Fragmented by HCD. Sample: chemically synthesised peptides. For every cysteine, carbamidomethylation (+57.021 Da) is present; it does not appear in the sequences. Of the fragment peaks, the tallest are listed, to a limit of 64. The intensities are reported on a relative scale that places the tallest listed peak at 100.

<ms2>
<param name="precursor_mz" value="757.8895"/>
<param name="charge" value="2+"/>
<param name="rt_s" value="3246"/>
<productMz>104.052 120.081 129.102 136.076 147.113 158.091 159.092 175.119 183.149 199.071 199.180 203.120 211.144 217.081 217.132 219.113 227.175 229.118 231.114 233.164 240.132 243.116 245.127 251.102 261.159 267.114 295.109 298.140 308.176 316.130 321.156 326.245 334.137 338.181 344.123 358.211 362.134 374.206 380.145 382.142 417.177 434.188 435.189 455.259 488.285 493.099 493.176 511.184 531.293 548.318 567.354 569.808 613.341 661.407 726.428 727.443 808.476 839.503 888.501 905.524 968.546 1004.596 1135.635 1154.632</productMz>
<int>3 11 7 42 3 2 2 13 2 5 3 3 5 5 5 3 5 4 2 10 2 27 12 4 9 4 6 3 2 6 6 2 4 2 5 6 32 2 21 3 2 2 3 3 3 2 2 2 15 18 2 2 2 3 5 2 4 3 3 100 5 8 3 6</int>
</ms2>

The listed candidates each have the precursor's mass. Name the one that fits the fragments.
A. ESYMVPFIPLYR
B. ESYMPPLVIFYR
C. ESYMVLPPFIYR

Answer: A
For the b and y ions, the match counts are 11 for A, 7 for B and 8 for C.

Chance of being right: 99%
Fragment ions:
175.119  y1+
338.181  y2+
548.318  y4+
661.407  y5+
808.476  y6+
905.524  y7+
1004.596  y8+
1135.635  y9+
217.081  b2+
380.145  b3+
511.184  b4+
158.091  y1-NH3+
321.156  y2-NH3+
531.293  y4-NH3+
888.501  y7-NH3+
199.071  b2-H2O+
362.134  b3-H2O+
493.176  b4-H2O+
183.149  internal-IP-CO
211.144  internal-IP
217.132  internal-PF-CO
233.164  internal-FI-CO
245.127  internal-PF
251.102  internal-SY
261.159  internal-FI
267.114  internal-YM-CO
295.109  internal-YM
358.211  internal-PFI
374.206  internal-PLY
382.142  internal-SYM
104.052  imm. M
120.081  imm. F
136.076  imm. Y